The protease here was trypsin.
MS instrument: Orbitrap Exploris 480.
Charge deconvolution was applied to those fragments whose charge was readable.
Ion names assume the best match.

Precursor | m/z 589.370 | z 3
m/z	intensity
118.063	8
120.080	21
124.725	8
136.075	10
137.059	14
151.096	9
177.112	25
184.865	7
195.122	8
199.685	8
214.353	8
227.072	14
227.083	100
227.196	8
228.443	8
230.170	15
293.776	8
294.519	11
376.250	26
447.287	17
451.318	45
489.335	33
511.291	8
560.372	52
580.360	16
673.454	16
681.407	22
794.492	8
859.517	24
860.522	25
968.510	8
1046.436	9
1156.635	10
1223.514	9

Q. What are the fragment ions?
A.
ion	m/z
y1	451.318
y2	580.360
y3	681.407
y4	794.492
b1	376.250
b2	447.287
b3	560.372
b4	673.454
b6	859.517
b6+i	860.522

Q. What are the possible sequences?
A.
1. [TMTpro]-AAIIEGLLTEK[TMTpro] | 99%

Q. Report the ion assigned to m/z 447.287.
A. You are looking at b2 at m/z 447.287, which corresponds to the first 2 residues (AA), charge 1+.

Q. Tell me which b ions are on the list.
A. b1, b2, b3, b4 and b6.

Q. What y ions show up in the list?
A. y1, y2, y3 and y4.